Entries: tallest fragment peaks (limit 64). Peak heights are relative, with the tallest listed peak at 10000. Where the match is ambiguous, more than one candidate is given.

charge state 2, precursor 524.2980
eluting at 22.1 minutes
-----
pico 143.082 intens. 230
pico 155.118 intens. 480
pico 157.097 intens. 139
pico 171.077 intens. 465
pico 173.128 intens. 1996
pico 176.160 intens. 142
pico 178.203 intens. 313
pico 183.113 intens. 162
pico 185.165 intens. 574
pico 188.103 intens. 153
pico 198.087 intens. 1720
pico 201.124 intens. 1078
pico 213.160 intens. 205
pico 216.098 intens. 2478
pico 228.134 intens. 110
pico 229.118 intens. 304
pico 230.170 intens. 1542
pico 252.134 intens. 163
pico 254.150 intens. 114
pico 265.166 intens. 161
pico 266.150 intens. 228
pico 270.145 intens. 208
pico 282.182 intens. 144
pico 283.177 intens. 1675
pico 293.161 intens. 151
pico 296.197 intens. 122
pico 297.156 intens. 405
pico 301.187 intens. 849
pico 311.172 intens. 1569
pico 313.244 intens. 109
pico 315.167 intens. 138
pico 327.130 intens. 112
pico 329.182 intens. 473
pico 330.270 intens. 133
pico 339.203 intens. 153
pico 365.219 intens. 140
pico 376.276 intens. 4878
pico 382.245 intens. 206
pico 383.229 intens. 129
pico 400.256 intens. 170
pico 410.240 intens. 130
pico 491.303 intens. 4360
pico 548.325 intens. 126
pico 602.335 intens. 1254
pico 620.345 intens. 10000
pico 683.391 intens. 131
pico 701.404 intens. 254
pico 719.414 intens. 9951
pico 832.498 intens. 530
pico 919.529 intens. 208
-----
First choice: GASIVEDK(tmt), very strong, 99%
Modified residues: a TMT 6/10/11-plex tag on K8
Formula: C42[13C]4H79N10[15N]O16
Theoretical neutral mass: 1046.5811 Da
Explained intensity: 87%
Cleavages seen: 6 of 7
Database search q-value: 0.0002
Protein's organism: Mus musculus
Measured neutral mass: 1046.581 Da
What each peak is: 173.13 = SI-CO internal, 183.11 = SI-H2O internal, 185.17 = IV-CO internal, 188.10 = a3, 198.09 = b3-H2O, 201.12 = SI internal, 213.16 = IV internal, 216.10 = b3, 229.12 = VE internal, 230.17 = tag ion, 301.19 = a4, 311.17 = b4-H2O, 329.18 = b4, 376.28 = y1, 410.24 = b5-H2O, 491.30 = y2, 602.34 = y3-H2O, 620.35 = y3, 701.40 = y4-H2O, 719.41 = y4, 832.50 = y5, 919.53 = y6

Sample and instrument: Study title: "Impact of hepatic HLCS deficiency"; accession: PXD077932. This sample is of Mus musculus origin. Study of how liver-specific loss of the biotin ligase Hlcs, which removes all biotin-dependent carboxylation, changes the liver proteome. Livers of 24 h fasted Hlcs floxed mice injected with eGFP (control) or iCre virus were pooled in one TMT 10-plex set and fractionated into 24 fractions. Experimental condition: run type: fraction series; material: liver; genotype: Hlcs floxed; time: 24 h fasted; tmt mix: eGFP-injected control and iCre-injected Hlcs liver knockout; fraction: 2. Cleaved with trypsin. Spectra were recorded on Orbitrap Fusion Lumos using HCD fragmentation.